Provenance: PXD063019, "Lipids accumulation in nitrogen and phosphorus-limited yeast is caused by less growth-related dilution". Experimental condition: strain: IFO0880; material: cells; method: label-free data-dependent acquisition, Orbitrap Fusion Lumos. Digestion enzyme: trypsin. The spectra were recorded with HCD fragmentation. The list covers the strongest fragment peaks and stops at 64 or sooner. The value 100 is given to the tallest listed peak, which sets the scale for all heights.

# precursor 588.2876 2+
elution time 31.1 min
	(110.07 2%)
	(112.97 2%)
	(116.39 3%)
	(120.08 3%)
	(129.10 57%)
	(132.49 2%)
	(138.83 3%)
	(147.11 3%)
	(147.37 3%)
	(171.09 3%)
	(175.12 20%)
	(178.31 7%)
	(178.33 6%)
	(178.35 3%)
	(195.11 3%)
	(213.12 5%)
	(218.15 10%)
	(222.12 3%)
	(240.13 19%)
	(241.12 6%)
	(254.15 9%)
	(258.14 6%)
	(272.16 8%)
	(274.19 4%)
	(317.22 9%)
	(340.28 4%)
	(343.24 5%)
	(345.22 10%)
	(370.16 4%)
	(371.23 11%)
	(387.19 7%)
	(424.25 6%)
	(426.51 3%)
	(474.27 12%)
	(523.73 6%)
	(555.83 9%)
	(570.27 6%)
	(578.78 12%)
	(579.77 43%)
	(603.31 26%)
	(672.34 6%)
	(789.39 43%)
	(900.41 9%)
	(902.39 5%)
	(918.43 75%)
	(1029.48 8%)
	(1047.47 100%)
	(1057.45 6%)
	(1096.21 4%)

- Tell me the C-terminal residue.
  R = arginine.

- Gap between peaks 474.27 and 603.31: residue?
  The residue matching the gap of 129.04 is glutamate (E), residue mass 129.04.

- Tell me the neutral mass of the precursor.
  1174.561 Da, which is the difference m/z − 1.00728 multiplied by 2.

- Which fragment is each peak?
  175.12 (y1 +R); 274.19 (y2 +V); 345.22 (y3 +A); 474.27 (y4 +E); 603.31 (y5 +E); 789.39 (y6 +W); 918.43 (y7 +E); 1047.47 (y8 +E); 258.14 (b2 +KE); 387.19 (b3 +E); 902.39 (b7); 900.41 (y7-H2O); 240.13 (b2-H2O); 241.12 (b2-NH3); 370.16 (b3-NH3); 579.77 (prec-NH3++)

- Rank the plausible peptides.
  #1 KEEWEEAVR (confidence 99%)

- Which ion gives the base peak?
  Peak at m/z 1047.47, assigned y8: the last 8 residues (EEWEEAVR), charge 1+.